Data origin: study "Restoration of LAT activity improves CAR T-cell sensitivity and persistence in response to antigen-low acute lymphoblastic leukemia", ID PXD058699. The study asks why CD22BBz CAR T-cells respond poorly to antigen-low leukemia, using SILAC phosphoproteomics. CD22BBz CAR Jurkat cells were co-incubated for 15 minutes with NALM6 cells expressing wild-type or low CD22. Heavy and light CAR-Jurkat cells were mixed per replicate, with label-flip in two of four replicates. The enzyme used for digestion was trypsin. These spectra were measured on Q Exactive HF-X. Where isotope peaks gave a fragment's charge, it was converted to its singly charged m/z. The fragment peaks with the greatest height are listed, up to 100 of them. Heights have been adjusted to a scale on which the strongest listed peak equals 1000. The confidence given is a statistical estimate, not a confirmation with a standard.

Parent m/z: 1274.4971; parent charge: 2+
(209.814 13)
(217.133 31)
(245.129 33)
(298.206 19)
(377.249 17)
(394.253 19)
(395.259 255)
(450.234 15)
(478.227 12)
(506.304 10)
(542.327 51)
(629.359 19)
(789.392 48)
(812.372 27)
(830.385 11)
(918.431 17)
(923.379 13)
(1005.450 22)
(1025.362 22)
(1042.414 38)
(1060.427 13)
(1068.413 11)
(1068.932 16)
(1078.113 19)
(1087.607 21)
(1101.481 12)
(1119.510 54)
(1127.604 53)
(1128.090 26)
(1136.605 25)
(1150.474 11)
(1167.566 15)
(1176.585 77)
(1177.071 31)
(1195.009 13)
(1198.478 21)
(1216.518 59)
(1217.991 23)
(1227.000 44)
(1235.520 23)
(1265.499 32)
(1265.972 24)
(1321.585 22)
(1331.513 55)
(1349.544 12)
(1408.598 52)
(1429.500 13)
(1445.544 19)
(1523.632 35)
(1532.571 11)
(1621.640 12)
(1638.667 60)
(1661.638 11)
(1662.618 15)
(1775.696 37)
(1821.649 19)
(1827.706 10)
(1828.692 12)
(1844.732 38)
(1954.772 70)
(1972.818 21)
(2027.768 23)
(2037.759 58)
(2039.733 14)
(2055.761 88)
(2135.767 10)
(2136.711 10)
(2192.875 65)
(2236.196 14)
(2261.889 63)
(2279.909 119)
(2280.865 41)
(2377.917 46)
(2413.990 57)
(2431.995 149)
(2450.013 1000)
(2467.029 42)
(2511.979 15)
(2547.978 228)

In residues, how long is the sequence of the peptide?
22 amino acid residues.

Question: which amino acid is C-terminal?
Lysine, i.e. K.

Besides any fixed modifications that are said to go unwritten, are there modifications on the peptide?
Yes, namely phosphorylation on S7, carbamidomethylation on C17 and a SILAC label on K22.

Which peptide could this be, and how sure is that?
* AVSGYQS(+79.97)HDDSSDNSEC(+57.02)SFPFK(+4.03) | confident

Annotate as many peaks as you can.
298.206 → y(2)
377.249 → y(3)-18
395.259 → y(3)
450.234 → a(5)
478.227 → b(5)
542.327 → y(4)
629.359 → y(5)
789.392 → y(6)
812.372 → b(8)-98
918.431 → y(7)
1005.450 → y(8)
1025.362 → b(9)
1042.414 → b(10)-98
1068.413 → y(18)-98(2+)
1101.481 → y(9)-18
1119.510 → y(9)
1216.518 → y(10)-18
1265.499 → prec-18(2+)
1265.972 → prec-17(2+)
1321.585 → y(11)
1331.513 → b(13)-98
1408.598 → y(12)
1429.500 → b(13)
1445.544 → b(14)-98
1523.632 → y(13)
1532.571 → b(15)-98
1621.640 → y(14)-17
1638.667 → y(14)
1661.638 → b(16)-98
1775.696 → y(15)
1821.649 → b(17)-98
1844.732 → y(16)-98
1972.818 → y(17)-98
2055.761 → b(19)-98
2135.767 → b(19)-18
2136.711 → b(19)-17
2192.875 → y(19)-98
2279.909 → y(20)-98
2377.917 → y(20)
2547.978 → prec

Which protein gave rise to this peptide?
Zinc finger MYM-type protein 2 (ZMYM2, Q9UBW7), residues 1050 to 1071.